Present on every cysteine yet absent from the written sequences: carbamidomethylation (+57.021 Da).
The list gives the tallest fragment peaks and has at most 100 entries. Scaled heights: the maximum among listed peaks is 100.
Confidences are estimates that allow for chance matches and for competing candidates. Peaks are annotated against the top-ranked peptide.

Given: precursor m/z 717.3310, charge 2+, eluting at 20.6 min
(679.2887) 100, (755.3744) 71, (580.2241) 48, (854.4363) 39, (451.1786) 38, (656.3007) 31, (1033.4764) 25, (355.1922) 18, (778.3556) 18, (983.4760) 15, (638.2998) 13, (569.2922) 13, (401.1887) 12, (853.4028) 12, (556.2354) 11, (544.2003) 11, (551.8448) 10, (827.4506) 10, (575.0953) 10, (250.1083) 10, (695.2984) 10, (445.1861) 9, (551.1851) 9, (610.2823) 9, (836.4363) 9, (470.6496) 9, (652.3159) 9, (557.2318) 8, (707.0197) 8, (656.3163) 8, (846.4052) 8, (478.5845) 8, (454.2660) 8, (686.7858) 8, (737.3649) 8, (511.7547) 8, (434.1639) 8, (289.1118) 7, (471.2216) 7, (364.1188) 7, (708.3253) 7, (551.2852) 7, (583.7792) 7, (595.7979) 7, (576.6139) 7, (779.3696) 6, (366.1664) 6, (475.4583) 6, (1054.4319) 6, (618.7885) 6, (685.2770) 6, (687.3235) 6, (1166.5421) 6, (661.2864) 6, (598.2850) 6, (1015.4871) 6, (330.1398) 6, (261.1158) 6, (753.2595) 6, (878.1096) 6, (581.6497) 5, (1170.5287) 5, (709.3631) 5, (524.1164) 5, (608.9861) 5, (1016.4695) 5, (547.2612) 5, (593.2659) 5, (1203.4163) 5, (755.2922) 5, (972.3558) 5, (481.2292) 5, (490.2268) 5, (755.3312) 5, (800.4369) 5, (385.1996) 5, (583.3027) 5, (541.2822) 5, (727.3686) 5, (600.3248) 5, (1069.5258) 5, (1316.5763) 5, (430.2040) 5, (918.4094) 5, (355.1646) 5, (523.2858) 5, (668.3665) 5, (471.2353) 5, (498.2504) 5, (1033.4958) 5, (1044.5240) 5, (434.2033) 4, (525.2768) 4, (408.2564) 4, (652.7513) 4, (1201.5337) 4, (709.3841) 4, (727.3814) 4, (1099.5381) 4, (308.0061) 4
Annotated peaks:
y3: 250.1083
GGSS internal: 289.1118
b3: 401.1887
y6: 451.1786
PSAVV internal: 454.2660
y7: 580.2241
b6-H2O: 638.2998
b6: 656.3007
y8-H2O: 661.2864
y8: 679.2887
p-H2O²⁺: 708.3253
a7: 727.3814
b7-H2O: 737.3649
b7: 755.3744
y9: 778.3556
b8-H2O: 836.4363
b8: 854.4363
y11-H2O: 918.4094
b9: 983.4760
y12-H2O: 1015.4871
y12: 1033.4764
b12-H2O: 1166.5421
y13-H2O: 1201.5337
y14-H2O: 1316.5763
Match: VDWPSAVVEGGSSGS [highly likely, 90%]
Error: +0.3 ppm
Peptide ends: one end was not made by the enzyme

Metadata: Cleavage enzyme: trypsin. Acquisition was done on timsTOF Pro.